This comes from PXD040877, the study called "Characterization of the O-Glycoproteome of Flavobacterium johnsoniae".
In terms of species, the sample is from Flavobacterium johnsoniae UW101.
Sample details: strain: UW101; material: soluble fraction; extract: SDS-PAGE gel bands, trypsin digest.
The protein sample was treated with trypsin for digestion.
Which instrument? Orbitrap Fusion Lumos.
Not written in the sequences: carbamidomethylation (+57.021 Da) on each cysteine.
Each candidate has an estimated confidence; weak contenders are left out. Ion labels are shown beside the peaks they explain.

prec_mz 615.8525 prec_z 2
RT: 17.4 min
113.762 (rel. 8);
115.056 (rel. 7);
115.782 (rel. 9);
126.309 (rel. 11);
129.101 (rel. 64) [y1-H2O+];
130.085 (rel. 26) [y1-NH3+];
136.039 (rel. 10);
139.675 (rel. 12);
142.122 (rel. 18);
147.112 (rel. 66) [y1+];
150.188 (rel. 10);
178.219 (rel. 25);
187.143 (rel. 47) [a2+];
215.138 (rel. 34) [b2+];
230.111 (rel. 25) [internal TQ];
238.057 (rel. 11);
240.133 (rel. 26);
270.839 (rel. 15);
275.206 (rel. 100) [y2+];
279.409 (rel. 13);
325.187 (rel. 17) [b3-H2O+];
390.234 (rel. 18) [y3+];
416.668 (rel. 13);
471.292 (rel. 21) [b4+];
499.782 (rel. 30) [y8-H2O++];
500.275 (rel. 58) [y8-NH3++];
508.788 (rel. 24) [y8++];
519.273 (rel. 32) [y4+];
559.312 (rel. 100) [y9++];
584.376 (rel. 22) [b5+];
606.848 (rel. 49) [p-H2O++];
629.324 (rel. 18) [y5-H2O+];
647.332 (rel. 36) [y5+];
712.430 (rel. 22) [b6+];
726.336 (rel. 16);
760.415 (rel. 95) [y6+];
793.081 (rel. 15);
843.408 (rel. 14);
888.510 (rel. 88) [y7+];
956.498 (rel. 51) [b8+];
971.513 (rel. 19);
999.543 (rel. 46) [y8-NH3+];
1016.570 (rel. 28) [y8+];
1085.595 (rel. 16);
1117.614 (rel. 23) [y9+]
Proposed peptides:
* ITQKLQEDKK (very strong)
Modified residues: none; Molecular formula: C53H95N15O18; Calculated mass: 1229.6980 Da; Precursor error: -6.1 ppm; Share of listed intensity explained: 81%; Bonds covered: 9 of 9; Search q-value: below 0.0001; Observed mass: 1229.690 Da